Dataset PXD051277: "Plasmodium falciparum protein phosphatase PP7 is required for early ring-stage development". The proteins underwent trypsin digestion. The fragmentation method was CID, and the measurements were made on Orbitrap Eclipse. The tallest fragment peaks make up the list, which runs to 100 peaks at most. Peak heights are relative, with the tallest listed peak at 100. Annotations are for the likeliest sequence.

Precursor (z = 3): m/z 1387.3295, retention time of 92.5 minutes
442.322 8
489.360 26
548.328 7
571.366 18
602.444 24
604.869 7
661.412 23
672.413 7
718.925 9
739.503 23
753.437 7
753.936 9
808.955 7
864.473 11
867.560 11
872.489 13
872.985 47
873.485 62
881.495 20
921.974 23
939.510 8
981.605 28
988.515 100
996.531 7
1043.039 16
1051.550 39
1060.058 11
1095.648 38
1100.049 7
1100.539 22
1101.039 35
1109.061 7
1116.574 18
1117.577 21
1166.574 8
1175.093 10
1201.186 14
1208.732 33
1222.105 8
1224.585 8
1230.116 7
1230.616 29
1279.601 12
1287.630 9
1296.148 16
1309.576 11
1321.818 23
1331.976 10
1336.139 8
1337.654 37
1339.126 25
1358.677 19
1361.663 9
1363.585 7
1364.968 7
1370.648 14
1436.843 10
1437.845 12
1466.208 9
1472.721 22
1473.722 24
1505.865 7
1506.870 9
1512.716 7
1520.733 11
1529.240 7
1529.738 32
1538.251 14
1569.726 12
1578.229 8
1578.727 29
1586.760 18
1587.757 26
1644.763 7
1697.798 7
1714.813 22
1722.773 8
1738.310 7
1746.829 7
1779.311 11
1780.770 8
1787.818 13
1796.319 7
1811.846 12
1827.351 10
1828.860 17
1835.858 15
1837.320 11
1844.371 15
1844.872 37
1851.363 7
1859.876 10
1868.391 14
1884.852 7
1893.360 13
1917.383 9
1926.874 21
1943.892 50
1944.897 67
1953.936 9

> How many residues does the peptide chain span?
31 amino acid residues.

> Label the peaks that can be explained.
489.360 -> y2 +LK[TMT6plex], 602.444 -> y3 +L, 739.503 -> y4 +H, 867.560 -> y5 +Q, 981.605 -> y6 +N, 1095.648 -> y7 +N, 548.328 -> y7^2, 1208.732 -> y8 +L, 604.869 -> y8^2, 1321.818 -> y9 +I, 661.412 -> y9^2, 1436.843 -> y10 +D, 718.925 -> y10^2, 442.322 -> b2 +[TMT6plex]-VI, 571.366 -> b3 +E, 672.413 -> b4 +T, 873.485 -> b6 +SN, 988.515 -> b7 +D, 1116.574 -> b8 +Q, 1230.616 -> b9 +N, 1358.677 -> b10 +Q, 1472.721 -> b11 +N, 1586.760 -> b12 +N, 1714.813 -> b13 +Q, 1828.860 -> b14 +N, 1943.892 -> b15 +D, 1505.865 -> y11-98, 753.437 -> y11-98^2, 881.495 -> y13-98^2, 921.974 -> y13-17^2, 1060.058 -> y16-98^2, 1100.049 -> y16-18^2, 1100.539 -> y16-17^2, 1117.577 -> y17-98^2, 1473.722 -> y23-98^2, 1578.229 -> y24-17^2, 1569.726 -> b12-17, 1697.798 -> b13-17, 1811.846 -> b14-17, 1926.874 -> b15-17, 753.936 -> y11-98^2 13C, 1101.039 -> y16-17^2 13C, 1437.845 -> y10 13C, 1506.870 -> y11-98 13C, 1578.727 -> y24-17^2 13C, 1587.757 -> b12 13C, 1944.897 -> b15 13C

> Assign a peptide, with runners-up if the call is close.
  [TMT6plex]-VIETSNDQNQNNQNDQNDQQS[Phospho]DILNNQHLLK[TMT6plex] (prob. 0.99)